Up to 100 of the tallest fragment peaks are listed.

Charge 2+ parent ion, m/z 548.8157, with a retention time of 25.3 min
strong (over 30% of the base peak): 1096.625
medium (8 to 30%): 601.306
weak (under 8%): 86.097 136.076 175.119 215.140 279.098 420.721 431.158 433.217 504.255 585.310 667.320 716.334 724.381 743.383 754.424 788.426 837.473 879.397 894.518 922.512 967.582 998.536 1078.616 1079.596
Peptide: EILRNQPAR
Assignment confidence: probable, 90%
Mods: none; Molecular formula: C46H81N17O14; Error: +1.8 ppm; Bonds covered: 4 of 8; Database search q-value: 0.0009; Organism: Homo sapiens; Precursor neutral mass: 1095.617 Da
Ions assigned:
86.097 → imm. L/I
175.119 → y1
215.140 → a2
585.310 → y5
724.381 → y6-NH3
754.424 → b6
837.473 → y7-NH3
894.518 → a8
922.512 → b8
967.582 → y8
1096.625 → p

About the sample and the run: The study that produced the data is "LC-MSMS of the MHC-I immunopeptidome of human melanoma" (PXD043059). The sample analysed here came from Homo sapiens. Recorded for this sample: extract: MHC class I immunoprecipitated peptides. The analysis was done without digesting the sample with a protease. Spectra were acquired on orbitrap.